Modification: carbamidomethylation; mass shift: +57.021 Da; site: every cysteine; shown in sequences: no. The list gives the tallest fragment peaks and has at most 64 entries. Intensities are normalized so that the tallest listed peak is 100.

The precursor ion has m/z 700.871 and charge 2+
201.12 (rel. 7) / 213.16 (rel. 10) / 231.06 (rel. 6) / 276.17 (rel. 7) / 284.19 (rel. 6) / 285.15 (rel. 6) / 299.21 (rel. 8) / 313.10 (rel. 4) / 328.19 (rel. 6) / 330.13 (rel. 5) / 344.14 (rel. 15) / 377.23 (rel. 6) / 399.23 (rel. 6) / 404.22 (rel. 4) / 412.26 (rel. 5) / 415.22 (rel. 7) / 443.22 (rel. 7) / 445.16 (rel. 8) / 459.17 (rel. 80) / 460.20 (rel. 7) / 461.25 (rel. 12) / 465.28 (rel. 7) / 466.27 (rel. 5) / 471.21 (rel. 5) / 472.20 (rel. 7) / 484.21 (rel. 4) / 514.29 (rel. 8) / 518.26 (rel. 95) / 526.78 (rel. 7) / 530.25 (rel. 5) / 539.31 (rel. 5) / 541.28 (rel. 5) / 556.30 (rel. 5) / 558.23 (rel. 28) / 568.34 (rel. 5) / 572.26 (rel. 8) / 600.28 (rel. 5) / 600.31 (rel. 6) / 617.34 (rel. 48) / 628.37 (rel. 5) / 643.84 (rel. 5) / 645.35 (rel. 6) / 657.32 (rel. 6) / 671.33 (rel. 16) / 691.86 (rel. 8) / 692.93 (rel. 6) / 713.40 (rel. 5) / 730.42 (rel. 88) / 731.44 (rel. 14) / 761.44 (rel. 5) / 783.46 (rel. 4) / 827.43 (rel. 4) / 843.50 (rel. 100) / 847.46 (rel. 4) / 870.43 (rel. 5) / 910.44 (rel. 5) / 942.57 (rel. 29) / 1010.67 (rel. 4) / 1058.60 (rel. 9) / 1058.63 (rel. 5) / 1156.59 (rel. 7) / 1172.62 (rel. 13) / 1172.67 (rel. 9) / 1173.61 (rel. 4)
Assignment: DIDDVILVGGQTR
Confidence: 0.99
Competing matches: none
Chemical formula: C59H101N17O22; From protein: Chaperone protein DnaK (dnaK, P0A6Z0); Position in protein: 333-345; Taxon: Escherichia coli; Cleavage: one end was not made by the enzyme
Annotated peaks: 201.12 a2; 213.16 int VI; 231.06 int DD; 276.17 y2; 330.13 int DDV; 344.14 b3; 404.22 y3; 459.17 b4; 461.25 y4; 518.26 y5; 530.25 a5; 558.23 b5; 600.31 y6-NH3; 617.34 y6; 671.33 b6; 691.86 prec-H2O++; 713.40 y7-NH3; 730.42 y7; 843.50 y8; 942.57 y9; 1172.62 y11

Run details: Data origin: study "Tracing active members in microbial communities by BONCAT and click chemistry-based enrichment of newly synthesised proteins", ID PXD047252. Species in the dataset: Saccharomyces cerevisiae and Escherichia coli str. K-12 substr. W3110. The study develops a workflow to enrich newly synthesised proteins labelled by BONCAT (azidohomoalanine) using click chemistry and streptavidin affinity capture for metaproteomics. It was tested on a mixture of AHA-labelled E. coli shifted from glucose to lactose and unlabelled yeast. It was then applied to a laboratory biogas reactor community shifted from glucose to ethanol. Recorded for this sample: extract: newly synthesised protein eluate (amino acid-blocked streptavidin beads). Enzyme: trypsin. The measurements were made on Bruker Daltonics timsTOF series.